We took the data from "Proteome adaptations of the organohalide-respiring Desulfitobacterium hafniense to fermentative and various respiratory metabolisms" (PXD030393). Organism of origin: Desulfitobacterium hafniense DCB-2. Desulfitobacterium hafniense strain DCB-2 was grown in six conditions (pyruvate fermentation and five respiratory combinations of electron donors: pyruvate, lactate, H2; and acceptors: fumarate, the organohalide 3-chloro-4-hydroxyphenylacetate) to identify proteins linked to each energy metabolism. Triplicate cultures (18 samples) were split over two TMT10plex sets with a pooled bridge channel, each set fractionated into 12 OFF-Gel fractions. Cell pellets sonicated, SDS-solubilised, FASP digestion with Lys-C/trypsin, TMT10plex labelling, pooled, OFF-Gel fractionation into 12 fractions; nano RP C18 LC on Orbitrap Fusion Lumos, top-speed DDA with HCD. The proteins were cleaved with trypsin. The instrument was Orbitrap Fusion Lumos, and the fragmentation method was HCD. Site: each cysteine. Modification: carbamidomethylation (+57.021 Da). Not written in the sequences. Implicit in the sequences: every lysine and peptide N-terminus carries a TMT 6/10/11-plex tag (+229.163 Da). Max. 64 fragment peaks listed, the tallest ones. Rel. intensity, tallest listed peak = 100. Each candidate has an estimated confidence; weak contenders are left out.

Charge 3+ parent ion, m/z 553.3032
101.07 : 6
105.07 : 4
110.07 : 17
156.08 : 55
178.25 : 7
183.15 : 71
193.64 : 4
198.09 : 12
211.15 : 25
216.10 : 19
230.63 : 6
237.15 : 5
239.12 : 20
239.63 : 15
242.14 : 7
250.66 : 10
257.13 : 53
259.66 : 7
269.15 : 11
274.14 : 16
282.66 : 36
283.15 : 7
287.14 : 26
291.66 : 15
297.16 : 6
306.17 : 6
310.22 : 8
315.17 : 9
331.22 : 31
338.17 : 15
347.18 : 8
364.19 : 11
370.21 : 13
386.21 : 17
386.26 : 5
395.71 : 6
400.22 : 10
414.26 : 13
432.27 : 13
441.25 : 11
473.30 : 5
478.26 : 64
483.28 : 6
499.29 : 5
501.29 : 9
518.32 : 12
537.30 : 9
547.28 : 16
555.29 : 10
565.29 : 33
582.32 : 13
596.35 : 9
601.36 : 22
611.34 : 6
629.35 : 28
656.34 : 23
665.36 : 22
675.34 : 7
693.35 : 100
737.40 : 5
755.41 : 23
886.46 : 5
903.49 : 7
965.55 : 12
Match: TM[+15.9949]SQPIVTNALTH
Confidence: 0.99
Other contenders: n/a
Chemical formula: C68[13C]4H121N18[15N]O23S; Calculated monoisotopic mass: 1656.8708 Da; Precursor mass error: +10.2 ppm; Cleavages seen: 11 of 12; Organism: Desulfitobacterium hafniense; Neutral mass: 1656.888 Da
Matched peaks: 156.08: y1 | 257.13: y2 | 370.21: y3 | 441.25: y4 | 555.29: y5 | 656.34: y6 | 755.41: y7 | 965.55: y9 | 483.28: y9++ | 331.22: b1 | 478.26: b2 | 565.29: b3 | 693.35: b4 | 903.49: b6 | 239.12: y2-H2O | 737.40: y7-H2O | 414.26: b2-CH4SO | 501.29: b3-CH4SO | 547.28: b3-H2O | 629.35: b4-CH4SO | 675.34: b4-H2O | 886.46: b6-NH3 | 537.30: a3 | 665.36: a4 | 183.15: internal PI-CO | 198.09: internal SQ-H2O | 211.15: internal PI | 216.10: internal SQ | 287.14: internal TNA | 297.16: internal VTN-H2O | 310.22: internal PIV | 315.17: internal VTN | 386.21: internal VTNA | 400.22: internal TNAL | 596.35: internal PIVTNA | 101.07: immonium Q | 110.07: immonium H